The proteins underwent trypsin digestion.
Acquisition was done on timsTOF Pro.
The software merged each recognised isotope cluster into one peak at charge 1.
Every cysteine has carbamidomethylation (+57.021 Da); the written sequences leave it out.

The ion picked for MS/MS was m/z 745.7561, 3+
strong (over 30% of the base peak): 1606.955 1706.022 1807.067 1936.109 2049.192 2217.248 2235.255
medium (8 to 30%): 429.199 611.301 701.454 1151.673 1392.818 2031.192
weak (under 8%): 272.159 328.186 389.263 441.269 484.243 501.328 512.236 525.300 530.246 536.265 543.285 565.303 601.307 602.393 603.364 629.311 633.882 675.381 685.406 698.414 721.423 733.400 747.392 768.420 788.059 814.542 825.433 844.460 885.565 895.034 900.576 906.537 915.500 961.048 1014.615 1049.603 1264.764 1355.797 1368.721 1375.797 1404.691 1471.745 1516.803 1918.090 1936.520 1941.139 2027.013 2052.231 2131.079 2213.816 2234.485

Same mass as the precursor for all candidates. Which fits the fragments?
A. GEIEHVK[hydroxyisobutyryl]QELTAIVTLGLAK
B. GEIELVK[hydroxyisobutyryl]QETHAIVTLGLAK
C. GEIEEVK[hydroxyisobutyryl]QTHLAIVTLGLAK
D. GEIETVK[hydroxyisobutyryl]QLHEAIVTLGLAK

The peptide is GEIETVK[hydroxyisobutyryl]QLHEAIVTLGLAK (D). b and y ions matched in the spectrum: 8 for A, 8 for B, 8 for C and 16 for D.

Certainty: strong
Ion assignments: 272.16 [a3], 429.20 [b4], 512.24 [b5-H2O], 530.25 [b5], 602.39 [y6], 611.30 [b6-H2O], 629.31 [b6], 701.45 [y7], 814.54 [y8], 825.43 [b7-H2O], 885.57 [y9], 895.03 [y16-H2O++], 915.50 [b16-H2O++], 1014.62 [y10], 1151.67 [y11], 1264.76 [y12], 1375.80 [y13-NH3], 1392.82 [y13], 1404.69 [b12-NH3], 1516.80 [b13-H2O], 1606.96 [y14], 1706.02 [y15], 1807.07 [y16], 1918.09 [y17-H2O], 1936.11 [y17], 2031.19 [y18-H2O], 2049.19 [y18], 2235.26 [precursor]